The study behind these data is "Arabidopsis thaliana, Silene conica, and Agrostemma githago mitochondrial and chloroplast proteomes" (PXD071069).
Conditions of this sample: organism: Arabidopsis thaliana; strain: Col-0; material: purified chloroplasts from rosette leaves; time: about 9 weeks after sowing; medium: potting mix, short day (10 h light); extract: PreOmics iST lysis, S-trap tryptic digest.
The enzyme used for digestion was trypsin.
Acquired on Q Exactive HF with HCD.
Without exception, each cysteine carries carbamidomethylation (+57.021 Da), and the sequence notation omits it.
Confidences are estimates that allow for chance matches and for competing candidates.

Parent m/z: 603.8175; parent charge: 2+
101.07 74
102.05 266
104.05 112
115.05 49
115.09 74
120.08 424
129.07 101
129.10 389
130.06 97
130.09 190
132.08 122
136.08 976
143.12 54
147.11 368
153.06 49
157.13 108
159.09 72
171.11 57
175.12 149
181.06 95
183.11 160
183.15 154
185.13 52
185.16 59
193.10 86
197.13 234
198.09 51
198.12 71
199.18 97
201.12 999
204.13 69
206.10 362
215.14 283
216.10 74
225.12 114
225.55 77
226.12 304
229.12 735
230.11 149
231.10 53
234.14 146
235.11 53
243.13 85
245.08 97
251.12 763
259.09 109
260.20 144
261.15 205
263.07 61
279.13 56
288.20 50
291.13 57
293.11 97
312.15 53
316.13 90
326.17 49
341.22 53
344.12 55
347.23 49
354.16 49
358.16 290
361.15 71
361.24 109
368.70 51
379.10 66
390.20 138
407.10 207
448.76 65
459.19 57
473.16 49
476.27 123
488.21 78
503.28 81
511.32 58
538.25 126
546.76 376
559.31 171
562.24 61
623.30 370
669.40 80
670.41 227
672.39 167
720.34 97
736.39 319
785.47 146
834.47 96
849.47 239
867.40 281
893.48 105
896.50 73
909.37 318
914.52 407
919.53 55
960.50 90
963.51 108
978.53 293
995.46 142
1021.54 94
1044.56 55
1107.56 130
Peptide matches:
- VEELIM(+15.99)DTLK [very strong, 99%]
Modified residues: oxidation on M6; Molecular formula: C52H91N11O19S; Theoretical neutral mass: 1205.6213 Da; Precursor error: -0.7 ppm; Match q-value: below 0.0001; Stretches of unproven order: none
Ion assignments: 102.05 Imm-E, 104.05 Imm-M, 129.10 y1-H2O, 130.09 y1-NH3, 147.11 y1, 201.12 a2, 229.12 b2, 260.20 y2, 312.15 y5^2, 358.16 b3, 361.24 y3, 368.70 y6^2, 476.27 y4, 559.31 y5-CH4SO, 623.30 y5, 672.39 y6-CH4SO, 736.39 y6, 785.47 y7-CH4SO, 849.47 y7, 914.52 y8-CH4SO, 960.50 y8-H2O, 1107.56 y9
Looks chimeric with: LPQFDEELSK [z=2] - 234.14 y2, 347.23 y3, 720.34 y6, 867.40 y7, 995.46 y8